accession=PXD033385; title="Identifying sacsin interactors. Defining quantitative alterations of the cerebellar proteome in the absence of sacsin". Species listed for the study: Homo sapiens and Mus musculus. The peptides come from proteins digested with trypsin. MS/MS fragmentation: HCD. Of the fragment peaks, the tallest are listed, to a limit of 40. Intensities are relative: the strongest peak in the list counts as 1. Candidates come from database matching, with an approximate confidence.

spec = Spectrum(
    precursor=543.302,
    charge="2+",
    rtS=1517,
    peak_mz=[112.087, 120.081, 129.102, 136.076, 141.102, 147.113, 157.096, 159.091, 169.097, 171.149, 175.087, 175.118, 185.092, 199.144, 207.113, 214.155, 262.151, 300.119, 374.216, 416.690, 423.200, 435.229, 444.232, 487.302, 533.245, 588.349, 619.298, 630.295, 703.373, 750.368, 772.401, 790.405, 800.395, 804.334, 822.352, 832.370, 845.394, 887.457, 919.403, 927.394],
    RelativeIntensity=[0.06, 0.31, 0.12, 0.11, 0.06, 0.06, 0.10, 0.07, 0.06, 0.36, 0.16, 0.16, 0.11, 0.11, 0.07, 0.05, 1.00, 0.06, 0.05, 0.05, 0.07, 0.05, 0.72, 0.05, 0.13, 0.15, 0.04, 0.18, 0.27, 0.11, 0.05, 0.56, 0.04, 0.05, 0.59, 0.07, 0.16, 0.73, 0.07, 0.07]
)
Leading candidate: VVPSDTLQAR
How sure: 99%
Mods: none | Chemical formula: C46H80N14O16 | Calculated mass: 1084.5877 Da | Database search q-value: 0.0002
What each peak is: 112.087 = immonium R-NH3; 157.096 = int PS-CO; 171.149 = a2; 175.118 = y1; 185.092 = int PS; 199.144 = b2; 300.119 = int PSD; 374.216 = y3; 435.229 = y8-H2O²⁺; 444.232 = y8²⁺; 487.302 = y4; 588.349 = y5; 703.373 = y6; 772.401 = y7-H2O; 790.405 = y7; 887.457 = y8